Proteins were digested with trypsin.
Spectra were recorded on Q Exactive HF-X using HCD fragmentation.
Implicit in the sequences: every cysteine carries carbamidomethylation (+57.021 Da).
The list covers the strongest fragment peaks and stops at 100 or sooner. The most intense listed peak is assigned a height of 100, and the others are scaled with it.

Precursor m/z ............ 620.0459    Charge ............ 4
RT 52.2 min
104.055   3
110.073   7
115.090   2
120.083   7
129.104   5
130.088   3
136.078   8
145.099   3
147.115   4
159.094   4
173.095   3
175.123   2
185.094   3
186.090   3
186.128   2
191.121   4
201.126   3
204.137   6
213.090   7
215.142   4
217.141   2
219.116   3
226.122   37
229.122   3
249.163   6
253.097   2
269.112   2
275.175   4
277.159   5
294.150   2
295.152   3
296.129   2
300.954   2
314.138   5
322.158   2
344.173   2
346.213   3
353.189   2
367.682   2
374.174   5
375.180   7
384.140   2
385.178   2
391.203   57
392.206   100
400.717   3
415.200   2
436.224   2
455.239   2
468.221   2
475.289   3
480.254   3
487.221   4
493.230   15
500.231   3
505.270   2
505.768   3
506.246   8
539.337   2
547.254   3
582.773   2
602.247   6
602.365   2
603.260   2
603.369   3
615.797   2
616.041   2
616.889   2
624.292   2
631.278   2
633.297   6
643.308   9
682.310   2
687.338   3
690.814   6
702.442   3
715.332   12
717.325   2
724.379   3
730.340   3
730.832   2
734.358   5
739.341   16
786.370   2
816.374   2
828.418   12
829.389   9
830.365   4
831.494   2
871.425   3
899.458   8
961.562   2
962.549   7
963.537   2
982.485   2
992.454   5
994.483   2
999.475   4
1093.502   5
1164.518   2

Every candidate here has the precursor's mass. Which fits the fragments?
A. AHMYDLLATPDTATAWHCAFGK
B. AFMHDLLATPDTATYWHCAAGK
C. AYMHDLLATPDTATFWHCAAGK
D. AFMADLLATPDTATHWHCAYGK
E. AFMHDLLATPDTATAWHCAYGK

B.

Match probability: 90%
Peak assignments:
104.06 → M immonium
110.07 → H immonium
120.08 → F immonium
129.10 → y(1)-H2O
130.09 → y(1)-NH3
136.08 → Y immonium
147.12 → y(1)
159.09 → W immonium
186.13 → y(2)-H2O
191.12 → a(2)
204.14 → y(2)
219.12 → b(2)
275.18 → y(3)
296.13 → int TPD-H2O
314.14 → int TPD
322.16 → y(6) 2+
346.21 → y(4)
384.14 → int MHD
385.18 → int ATPD
415.20 → y(7) 2+
487.22 → b(4)
493.23 → y(13) 3+
506.25 → y(5)
547.25 → y(9) 2+
582.77 → y(10) 2+
602.25 → b(5)
615.80 → prec-NH3 4+
624.29 → y(11)-H2O 2+
633.30 → y(11) 2+
643.31 → y(6)
687.34 → a(6)
690.81 → y(12) 2+
715.33 → b(6)
730.34 → y(13)-H2O 2+
730.83 → y(13)-NH3 2+
734.36 → b(14)-H2O 2+
739.34 → y(13) 2+
816.37 → y(15)-H2O 2+
828.42 → b(7)
829.39 → y(7)
899.46 → b(8)
982.49 → b(9)-H2O
992.45 → y(8)
1093.50 → y(9)